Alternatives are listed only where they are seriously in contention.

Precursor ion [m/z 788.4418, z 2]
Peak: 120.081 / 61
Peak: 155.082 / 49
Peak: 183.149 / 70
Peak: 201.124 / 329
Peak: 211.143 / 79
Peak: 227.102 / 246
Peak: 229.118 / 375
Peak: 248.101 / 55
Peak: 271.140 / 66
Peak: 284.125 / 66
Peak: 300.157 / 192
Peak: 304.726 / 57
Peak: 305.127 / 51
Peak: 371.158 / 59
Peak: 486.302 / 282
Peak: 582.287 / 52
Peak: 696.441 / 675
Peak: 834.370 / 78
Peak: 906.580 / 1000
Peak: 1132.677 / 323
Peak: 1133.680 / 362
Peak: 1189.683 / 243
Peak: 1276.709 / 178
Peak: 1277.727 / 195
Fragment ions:
mz,ion
906.580,y(8)
696.441,y(6)
229.118,b(2)
1133.680,y(10) iso1
201.124,a(2)
1132.677,y(10)
486.302,y(4)
227.102,int(PE)
1189.683,y(11)
300.157,b(3)
1276.709,y(12)
211.143,int(PL)
183.149,int(PL-CO)
284.125,int(GPE)
371.158,int(SGPE)
155.082,int(GP)
Best match: DLASGPEPLPLPTLR [high, 99%]
Monoisotopic mass: 1574.8668 Da; Error: +1.4 ppm; Share of listed intensity explained: 88%; Backbone bonds with an ion: 7 of 14; Neutral mass: 1574.869 Da

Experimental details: Protease: trypsin. The data come from Q Exactive.